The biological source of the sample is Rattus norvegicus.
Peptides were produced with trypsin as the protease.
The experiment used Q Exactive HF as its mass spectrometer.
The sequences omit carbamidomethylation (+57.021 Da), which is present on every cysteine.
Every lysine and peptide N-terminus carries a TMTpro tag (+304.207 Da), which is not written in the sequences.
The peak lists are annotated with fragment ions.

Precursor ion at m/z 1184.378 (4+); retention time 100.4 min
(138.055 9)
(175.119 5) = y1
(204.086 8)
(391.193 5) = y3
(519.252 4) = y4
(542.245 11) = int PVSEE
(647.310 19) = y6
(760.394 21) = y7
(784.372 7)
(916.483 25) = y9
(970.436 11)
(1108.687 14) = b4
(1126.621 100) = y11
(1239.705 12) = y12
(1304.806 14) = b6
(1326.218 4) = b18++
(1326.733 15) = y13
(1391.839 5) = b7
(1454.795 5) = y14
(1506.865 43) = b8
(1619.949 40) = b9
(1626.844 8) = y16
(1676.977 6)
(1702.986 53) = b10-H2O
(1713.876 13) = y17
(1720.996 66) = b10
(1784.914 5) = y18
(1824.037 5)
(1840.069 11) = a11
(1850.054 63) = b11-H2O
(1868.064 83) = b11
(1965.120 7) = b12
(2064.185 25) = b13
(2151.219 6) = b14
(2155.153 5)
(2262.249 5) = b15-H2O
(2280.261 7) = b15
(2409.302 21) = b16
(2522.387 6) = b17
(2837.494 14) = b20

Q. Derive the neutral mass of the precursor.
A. 4733.483 Da; that is (m/z − 1.00728) times 4.

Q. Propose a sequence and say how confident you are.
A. IKEEPVSDITFPVSEELEADLASGDQSLPIGVLGAQSER
Confidence: good

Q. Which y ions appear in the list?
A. y1, y3, y4, y6, y7, y9, y11, y12, y13, y14, y16, y17 and y18.

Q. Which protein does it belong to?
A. STAGA complex 65 subunit gamma (Supt7l, A6HA51), residues 273 to 311.